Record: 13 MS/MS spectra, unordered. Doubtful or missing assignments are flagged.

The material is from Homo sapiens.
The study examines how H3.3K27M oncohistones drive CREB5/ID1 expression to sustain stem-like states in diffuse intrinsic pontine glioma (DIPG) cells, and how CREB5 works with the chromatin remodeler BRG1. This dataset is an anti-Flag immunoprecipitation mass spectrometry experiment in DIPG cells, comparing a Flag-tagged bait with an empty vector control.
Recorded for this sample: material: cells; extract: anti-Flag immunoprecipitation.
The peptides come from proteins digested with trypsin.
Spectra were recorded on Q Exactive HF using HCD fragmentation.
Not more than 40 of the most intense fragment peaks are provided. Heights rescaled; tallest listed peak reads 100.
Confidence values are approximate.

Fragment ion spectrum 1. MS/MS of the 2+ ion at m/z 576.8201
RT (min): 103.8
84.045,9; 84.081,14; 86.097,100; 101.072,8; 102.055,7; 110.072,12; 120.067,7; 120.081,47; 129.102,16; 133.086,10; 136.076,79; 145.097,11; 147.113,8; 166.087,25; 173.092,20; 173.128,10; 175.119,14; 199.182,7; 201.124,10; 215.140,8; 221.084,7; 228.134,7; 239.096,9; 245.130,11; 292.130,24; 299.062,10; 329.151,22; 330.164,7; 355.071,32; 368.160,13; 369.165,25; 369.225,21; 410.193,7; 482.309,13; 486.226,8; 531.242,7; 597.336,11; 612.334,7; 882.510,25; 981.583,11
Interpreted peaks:
- 86.10: imm(L/I)
- 136.08: imm(Y)
- 120.08: imm(F)
- 166.09: y1
- 329.15: y2
- 612.33: b6
- 228.13: b2
Leading candidate: LNVDGLLVYF
Confidence in the match: 70%
Could also be: something else (30%)

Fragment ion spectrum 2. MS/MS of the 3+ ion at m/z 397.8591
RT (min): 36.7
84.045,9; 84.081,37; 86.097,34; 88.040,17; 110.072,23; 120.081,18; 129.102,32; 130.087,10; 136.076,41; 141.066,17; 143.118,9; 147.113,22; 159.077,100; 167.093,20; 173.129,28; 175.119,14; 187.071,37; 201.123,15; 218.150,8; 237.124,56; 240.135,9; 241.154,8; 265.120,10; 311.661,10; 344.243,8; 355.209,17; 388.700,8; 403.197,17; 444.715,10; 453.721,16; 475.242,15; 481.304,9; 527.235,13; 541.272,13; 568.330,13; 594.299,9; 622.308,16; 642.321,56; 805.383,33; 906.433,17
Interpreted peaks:
- 159.08: a2
- 642.32: y5
- 237.12: int(TY-CO)
- 136.08: imm(Y)
- 187.07: b2
- 84.08: imm(K-NH3)
- 805.38: y6
- 129.10: y1-H2O
- 110.07: imm(H)
- 147.11: y1
- 403.20: y6^2
- 88.04: a1
- 906.43: y7
- 355.21: y3
- 453.72: y7^2
- 201.12: y2-NH3
- 541.27: y4
- 130.09: y1-NH3
- 444.72: y7-H2O^2
- 265.12: int(TY)
- 218.15: y2
Leading candidate: DAVTYTE(cam)HAK
Confidence in the match: 70%
Could also be: something else (30%)

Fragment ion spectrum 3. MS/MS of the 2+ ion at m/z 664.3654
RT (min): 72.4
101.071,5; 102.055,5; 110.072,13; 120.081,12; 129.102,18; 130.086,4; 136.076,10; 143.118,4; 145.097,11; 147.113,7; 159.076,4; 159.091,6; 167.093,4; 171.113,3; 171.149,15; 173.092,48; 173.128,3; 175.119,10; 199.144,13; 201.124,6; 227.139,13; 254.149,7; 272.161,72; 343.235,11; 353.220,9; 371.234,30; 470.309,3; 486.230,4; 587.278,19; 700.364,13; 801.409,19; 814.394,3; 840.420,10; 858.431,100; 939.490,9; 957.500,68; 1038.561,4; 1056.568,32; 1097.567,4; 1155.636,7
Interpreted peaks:
- 858.43: y8
- 272.16: b3
- 957.50: y9
- 173.09: b2
- 1056.57: y10
- 801.41: y7
- 587.28: y5
- 171.15: int(VV-CO)
- 700.36: y6
- 199.14: int(VV)
- 145.10: a2
- 175.12: y1
- 840.42: y8-H2O
- 939.49: y9-H2O
- 353.22: b4-H2O
- 254.15: b3-H2O
- 1155.64: y11
- 486.23: y4
- 143.12: int(AV-CO)
- 1038.56: y10-H2O
- 159.08: int(GT)
- 171.11: int(AV)
Leading candidate: TAVVVGTITD(-h2o)DVR
Confidence in the match: 45%
Could also be: TAVVVGTITDD(-h2o)VR (45%); something else (10%)
The site of the modification is ambiguous.
From protein: Large ribosomal subunit protein eL18 (RPL18, Q07020)

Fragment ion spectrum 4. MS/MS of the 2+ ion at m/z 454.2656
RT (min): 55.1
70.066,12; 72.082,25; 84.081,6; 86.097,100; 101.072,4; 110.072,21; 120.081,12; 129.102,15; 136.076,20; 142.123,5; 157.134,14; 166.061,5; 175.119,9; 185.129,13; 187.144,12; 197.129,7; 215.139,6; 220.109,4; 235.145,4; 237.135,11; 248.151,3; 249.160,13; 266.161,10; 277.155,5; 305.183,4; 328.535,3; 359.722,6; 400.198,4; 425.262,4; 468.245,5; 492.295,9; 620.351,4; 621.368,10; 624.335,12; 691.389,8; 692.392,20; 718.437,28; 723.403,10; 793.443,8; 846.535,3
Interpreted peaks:
- 86.10: imm(L/I)
- 72.08: imm(V)
- 136.08: imm(Y)
- 129.10: y1-H2O
- 157.13: a2
- 185.13: b2
- 624.34: y6
- 723.40: y7
- 84.08: imm(K-NH3)
- 468.25: y4
- 305.18: y3
Leading candidate: LAVGVYSAK
Confidence in the match: 75%
Could also be: something else (25%)

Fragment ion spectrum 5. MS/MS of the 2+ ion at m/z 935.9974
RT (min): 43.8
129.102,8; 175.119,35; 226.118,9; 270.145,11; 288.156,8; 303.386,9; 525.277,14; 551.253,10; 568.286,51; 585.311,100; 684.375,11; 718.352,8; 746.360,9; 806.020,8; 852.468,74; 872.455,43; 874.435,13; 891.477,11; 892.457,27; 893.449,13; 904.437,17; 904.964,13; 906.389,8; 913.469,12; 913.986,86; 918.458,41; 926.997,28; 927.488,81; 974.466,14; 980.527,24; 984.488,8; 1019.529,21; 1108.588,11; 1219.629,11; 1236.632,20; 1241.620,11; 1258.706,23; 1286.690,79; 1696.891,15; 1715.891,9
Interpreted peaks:
- 585.31: y5
- 927.49: precursor-NH3^2
- 1286.69: b11
- 852.47: y8
- 568.29: y5-NH3
- 175.12: y1
- 927.00: precursor-H2O^2
- 980.53: y9
- 1019.53: b8
- 1236.63: y11
- 1696.89: b15
- 874.44: b7-NH3
- 270.15: b3-H2O
- 684.38: y6
- 1219.63: y11-NH3
- 1108.59: y10
- 891.48: b7
- 226.12: int(QP)
- 288.16: b3
Leading candidate: TSVYR(me2)QQQPAVPQGQR
Confidence in the match: 85%
Could also be: something else (15%)
Mods: dimethylation on R5; Matched intensity: 61%; From protein: Mediator of RNA polymerase II transcription subunit 12 (MED12, Q93074)

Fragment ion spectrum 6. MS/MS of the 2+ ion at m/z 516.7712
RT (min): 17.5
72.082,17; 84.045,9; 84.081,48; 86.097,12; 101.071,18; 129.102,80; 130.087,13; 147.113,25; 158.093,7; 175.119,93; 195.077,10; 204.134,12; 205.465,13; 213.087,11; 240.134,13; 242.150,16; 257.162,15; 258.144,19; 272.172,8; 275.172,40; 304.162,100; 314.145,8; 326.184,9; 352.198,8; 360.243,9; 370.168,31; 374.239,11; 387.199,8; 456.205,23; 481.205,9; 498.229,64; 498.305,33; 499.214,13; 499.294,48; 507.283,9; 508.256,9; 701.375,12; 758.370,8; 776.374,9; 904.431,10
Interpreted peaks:
- 129.10: y1-H2O
- 84.08: imm(K-NH3)
- 275.17: y2
- 147.11: y1
- 258.14: y2-NH3
- 101.07: imm(Q)
- 72.08: imm(V)
- 257.16: b2
- 130.09: y1-NH3
- 240.13: b2-NH3
- 374.24: y3
- 904.43: y7
- 776.37: y6
- 84.05: imm(E-H2O)
- 508.26: precursor-NH3^2
- 758.37: b6
Leading candidate: KQE(cam)ESVQK
Confidence in the match: 40%
Could also be: KQEE(cam)SVQK (35%); something else (25%)
The site of the modification is ambiguous.

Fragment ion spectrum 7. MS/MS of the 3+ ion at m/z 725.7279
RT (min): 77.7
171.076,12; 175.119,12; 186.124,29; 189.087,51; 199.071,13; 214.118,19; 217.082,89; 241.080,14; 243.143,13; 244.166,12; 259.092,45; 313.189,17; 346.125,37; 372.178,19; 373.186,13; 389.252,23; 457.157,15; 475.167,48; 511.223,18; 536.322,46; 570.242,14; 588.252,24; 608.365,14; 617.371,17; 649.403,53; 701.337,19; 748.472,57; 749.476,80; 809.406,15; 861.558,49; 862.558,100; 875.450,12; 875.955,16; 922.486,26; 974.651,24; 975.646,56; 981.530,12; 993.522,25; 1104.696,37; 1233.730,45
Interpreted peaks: none made
Leading candidate: unidentified

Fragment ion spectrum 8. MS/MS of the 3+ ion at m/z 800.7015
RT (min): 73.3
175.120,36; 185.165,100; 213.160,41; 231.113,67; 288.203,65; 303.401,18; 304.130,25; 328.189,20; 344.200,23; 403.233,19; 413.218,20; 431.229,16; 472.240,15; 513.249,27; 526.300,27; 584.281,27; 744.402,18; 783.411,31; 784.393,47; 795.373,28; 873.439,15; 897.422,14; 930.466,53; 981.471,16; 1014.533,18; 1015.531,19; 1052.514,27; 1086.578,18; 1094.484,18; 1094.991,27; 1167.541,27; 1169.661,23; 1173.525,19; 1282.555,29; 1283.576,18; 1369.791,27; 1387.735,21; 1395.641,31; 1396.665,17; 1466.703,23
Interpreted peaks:
- 185.17: a2
- 213.16: b2
- 1395.64: y11
- 1282.56: y10
- 1094.99: y18^2 iso1
- 1167.54: y9
- 1052.51: y8
- 584.28: y9^2
- 1466.70: y12
- 328.19: b3
- 1094.48: y18^2
- 981.47: y7
Leading candidate: VIDFDENTALDDAE(cam)EESFRK
Confidence in the match: 10%
Could also be: VIDFDENTALDDAEE(cam)ESFRK (10%); VIDFDENTALDDAEEE(cam)SFRK (10%); something else (70%)
The site of the modification is ambiguous.

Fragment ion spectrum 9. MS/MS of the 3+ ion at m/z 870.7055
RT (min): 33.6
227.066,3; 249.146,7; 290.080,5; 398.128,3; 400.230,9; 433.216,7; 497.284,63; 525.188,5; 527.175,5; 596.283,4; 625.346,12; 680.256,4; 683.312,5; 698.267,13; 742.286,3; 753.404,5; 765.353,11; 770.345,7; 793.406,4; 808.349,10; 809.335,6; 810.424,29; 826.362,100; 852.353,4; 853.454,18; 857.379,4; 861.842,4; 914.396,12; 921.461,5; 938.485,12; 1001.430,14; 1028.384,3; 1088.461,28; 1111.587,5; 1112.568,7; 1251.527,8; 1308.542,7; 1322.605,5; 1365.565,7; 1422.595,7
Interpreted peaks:
- 497.28: y4
- 810.42: y7
- 938.49: y8
- 625.35: y5
- 400.23: y3
- 249.15: y4^2
- 770.35: y20^3
- 1322.61: y12
- 921.46: y8-NH3
- 527.18: b5-H2O
- 753.40: y6
- 793.41: y7-NH3
- 398.13: b4-H2O
- 1028.38: b9-H2O
- 227.07: b2-H2O
Leading candidate: EDGNEEDKENQGD(-h2o)ETQGQQPPQR
Confidence in the match: 15%
Could also be: EDGNEEDKENQGDET(-h2o)QGQQPPQR (10%); EDGNEEDKENQGDE(-h2o)TQGQQPPQR (5%); something else (70%)
The site of the modification is ambiguous.

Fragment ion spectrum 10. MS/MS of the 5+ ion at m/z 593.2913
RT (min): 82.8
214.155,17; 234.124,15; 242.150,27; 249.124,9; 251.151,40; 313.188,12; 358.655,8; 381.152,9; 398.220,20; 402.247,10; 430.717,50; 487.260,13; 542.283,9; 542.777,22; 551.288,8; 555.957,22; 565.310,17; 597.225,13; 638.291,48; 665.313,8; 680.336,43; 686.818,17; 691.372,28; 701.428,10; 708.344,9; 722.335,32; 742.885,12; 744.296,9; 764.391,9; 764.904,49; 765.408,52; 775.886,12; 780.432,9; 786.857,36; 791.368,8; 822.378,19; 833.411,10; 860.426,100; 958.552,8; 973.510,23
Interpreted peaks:
- 638.29: b10^2
- 680.34: y5
- 786.86: b13^2
- 722.34: b12^2
- 822.38: b14^2
- 686.82: b11^2
- 565.31: y4
- 597.23: b5
- 313.19: int(ALQ)
- 402.25: y3
- 744.30: b6
- 381.15: b3
Leading candidate: DQHDTFFLRDPAEALQLPM(cam)DYVQR
Confidence in the match: 65%
Could also be: something else (35%)

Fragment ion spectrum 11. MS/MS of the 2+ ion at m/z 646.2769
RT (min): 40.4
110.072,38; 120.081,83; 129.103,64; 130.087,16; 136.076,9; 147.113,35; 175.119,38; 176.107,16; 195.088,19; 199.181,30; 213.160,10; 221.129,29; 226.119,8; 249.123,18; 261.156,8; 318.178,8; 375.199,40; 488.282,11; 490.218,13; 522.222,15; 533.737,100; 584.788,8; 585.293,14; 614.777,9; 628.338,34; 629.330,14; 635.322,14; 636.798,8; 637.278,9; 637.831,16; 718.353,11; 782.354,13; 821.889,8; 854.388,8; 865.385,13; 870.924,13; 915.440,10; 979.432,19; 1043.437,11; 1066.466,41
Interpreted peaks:
- 120.08: imm(F)
- 129.10: y1-H2O
- 375.20: y4
- 147.11: y1
- 221.13: a2
- 979.43: y9-CH4SO
- 249.12: b2
- 130.09: y1-NH3
- 522.22: y9^2
- 635.32: y6
- 490.22: y9-CH4SO^2
- 488.28: y5
- 1043.44: y9
- 637.28: precursor-H2O^2
- 261.16: y2
- 318.18: y3
Leading candidate: FTNM(diox)MM(ox)IGGNK
Confidence in the match: 65%
Could also be: FTNMM(diox)M(ox)IGGNK (20%); FTNM(diox)M(ox)MIGGNK (5%)
The site of the modification is ambiguous.
From protein: Small ribosomal subunit protein uS7m (MRPS7, Q9Y2R9)

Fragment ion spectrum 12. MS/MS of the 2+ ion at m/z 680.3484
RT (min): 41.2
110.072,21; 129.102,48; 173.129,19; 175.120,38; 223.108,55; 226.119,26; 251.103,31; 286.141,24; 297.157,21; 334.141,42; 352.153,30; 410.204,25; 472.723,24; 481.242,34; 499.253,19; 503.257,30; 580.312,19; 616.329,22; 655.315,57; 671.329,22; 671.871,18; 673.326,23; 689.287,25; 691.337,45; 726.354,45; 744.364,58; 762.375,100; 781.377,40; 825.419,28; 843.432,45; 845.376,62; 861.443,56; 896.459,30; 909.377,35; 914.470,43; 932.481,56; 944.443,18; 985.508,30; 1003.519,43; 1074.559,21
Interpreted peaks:
- 762.38: y8
- 744.36: y8-H2O
- 861.44: y9
- 932.48: y10
- 691.34: y7
- 843.43: y9-H2O
- 914.47: b11
- 1003.52: y11
- 175.12: y1
- 481.24: b6-H2O
- 503.26: y5
- 985.51: y11-H2O
- 896.46: b11-H2O
- 226.12: int(T(-h2o)AA)
- 410.20: b5-H2O
- 286.14: b3
- 673.33: y7-H2O
- 297.16: int(T(-h2o)AAA)
- 1074.56: y12
- 580.31: b7-H2O
- 499.25: b6
Leading candidate: TTT(-h2o)AAAVASTGPSSR
Confidence in the match: 30%
Could also be: T(-h2o)TTAAAVASTGPSSR (30%); TT(-h2o)TAAAVASTGPSSR (30%)
The site of the modification is ambiguous.
From protein: Microtubule-associated protein 4 (MAP4, P27816)

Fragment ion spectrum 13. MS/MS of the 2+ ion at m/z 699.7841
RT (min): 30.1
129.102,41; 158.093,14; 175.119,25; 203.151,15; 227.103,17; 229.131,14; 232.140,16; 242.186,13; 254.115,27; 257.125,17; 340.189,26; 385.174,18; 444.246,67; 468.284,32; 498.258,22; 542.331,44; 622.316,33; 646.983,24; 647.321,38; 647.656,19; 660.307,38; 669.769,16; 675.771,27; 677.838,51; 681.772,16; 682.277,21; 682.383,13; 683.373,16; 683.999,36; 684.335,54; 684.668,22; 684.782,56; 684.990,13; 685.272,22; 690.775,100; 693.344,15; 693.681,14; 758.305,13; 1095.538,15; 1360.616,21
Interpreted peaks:
- 690.78: precursor-H2O^2
- 660.31: y7
- 254.12: b3-NH3
- 175.12: y1
- 232.14: y2
- 158.09: y1-NH3
- 758.31: y8-NH3
Leading candidate: AQAVSEDAGGNEGR + a calcium ion in place of two protons (+37.947 Da) (site open)
Confidence in the match: 30%
Could also be: something else (70%)